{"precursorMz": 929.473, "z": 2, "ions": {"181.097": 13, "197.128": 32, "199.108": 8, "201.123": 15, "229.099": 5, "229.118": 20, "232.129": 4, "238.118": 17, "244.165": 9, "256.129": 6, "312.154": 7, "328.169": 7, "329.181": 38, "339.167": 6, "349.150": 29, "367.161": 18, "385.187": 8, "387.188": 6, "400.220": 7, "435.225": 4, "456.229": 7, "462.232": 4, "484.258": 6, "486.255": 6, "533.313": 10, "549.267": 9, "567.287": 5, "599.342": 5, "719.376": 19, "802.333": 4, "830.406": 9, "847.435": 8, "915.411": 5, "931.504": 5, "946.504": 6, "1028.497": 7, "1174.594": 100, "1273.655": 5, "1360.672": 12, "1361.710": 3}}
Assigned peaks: {"y4": 533.313, "y6": 719.376, "y7": 847.435, "y8": 946.504, "y10": 1174.594, "y11": 1273.655, "y7-17": 830.406, "b4-18": 367.161, "a3": 256.129, "PT-18 internal": 181.097, "VP internal": 197.128, "PT internal": 199.108, "LS internal": 201.123, "PM internal": 229.099, "VPM internal": 328.169, "PMVQ internal": 456.229}
Proposed sequence: EGPTLSVPMVQGEC[Carbamidomethyl]LLK (confidence 90%)
Modifications: carbamidomethylation on C14 | Monoisotopic mass: 1856.9376 Da | Cleavages seen: 6 of 16 | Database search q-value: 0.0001 | From protein: Zinc phosphodiesterase ELAC protein 2 (ELAC2, Q9BQ52) | Protein positions: 408-424 | Protein's organism: Homo sapiens | Order not shown by the fragments: E1-S6, P8-M9, G12-E13, C14-K17

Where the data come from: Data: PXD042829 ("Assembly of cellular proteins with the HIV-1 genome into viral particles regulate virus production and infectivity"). organism=Homo sapiens. The sample: strain: SupT1; material: whole-cell lysate; dataset: whole-cell proteome. Proteins were proteolysed with trypsin. Source instrument: Q Exactive. Peaks come from MaxQuant's processed lists, in which most multiply charged fragments are given as 1+.